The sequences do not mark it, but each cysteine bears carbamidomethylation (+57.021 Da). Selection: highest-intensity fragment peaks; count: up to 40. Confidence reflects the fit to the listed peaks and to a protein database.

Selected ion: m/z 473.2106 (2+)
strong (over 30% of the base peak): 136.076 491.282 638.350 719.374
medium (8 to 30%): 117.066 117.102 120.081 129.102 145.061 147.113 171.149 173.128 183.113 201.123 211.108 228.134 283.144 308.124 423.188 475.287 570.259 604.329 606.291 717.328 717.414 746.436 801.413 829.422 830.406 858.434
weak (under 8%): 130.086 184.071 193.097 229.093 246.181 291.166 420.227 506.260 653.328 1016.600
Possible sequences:
1. NNFFM(ox)EK (probable, 90%)
PTMs: oxidation on M5
Precursor mass error: +0.5 ppm
Bonds covered: 4 of 6
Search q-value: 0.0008
Observed mass: 944.407 Da
Order not fixed by the main ion series: M5-E6
Annotated peaks:
y1	147.113
y3	423.188
y4	570.259
y5	717.328
b2	229.093
y1-18	129.102
y1-17	130.086
y4-64	506.260
y5-64	653.328
F immonium	120.081

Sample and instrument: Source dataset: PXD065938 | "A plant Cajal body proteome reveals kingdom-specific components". Taxon: Nicotiana benthamiana. Sample conditions: material: leaf nuclear fractions and isolated Cajal bodies; extract: fluorescence-activated sorted nuclei and particles, crosslink reversed; method: label-free, Orbitrap Exploris 480, top20 HCD; pooled peak list. The digestion used trypsin. Fragment peaks have been charge-reduced to 1+ wherever their charge could be determined.